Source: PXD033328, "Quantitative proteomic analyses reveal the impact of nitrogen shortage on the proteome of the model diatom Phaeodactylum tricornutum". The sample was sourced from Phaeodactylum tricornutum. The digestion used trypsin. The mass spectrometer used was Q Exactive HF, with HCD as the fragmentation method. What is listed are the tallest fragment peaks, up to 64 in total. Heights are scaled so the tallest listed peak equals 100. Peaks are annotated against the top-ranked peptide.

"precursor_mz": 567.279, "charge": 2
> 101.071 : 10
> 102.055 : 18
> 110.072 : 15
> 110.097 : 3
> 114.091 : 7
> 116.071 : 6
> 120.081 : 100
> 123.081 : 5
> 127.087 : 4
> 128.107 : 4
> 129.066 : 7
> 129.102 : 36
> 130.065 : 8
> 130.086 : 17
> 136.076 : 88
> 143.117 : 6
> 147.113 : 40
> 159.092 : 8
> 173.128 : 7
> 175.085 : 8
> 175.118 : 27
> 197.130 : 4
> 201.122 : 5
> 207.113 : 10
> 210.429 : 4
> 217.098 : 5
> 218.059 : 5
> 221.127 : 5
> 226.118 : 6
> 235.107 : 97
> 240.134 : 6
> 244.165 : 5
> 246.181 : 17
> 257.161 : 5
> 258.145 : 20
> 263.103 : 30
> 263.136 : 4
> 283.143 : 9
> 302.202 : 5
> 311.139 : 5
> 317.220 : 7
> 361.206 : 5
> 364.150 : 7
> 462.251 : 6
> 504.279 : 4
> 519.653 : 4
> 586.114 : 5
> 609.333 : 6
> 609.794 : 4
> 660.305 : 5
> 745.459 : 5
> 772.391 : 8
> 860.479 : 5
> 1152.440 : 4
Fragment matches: 147.113 [y1] | 246.181 [y2] | 361.206 [y3] | 462.251 [y4] | 609.333 [y5] | 772.391 [y6] | 263.103 [b2] | 129.102 [y1-18] | 130.086 [y1-17] | 235.107 [a2] | 283.143 [internal YF-28] | 311.139 [internal YF] | 364.150 [internal FTD] | 120.081 [imm. F] | 136.076 [imm. Y]
Candidates, best first:
* DFVYFTDVK (near certain, 99%)
Modified residues: none
Formula: C55H76N10O16
Theoretical neutral mass: 1132.5441 Da
Share of listed intensity explained: 63%
Bonds covered: 7 of 8
Source protein: GUN4-like domain-containing protein (PTTT1_LOCUS35405, A0A8J9TSA2)
Protein positions: 3-11
Organism: Phaeodactylum tricornutum
Order taken from the database: D1-F2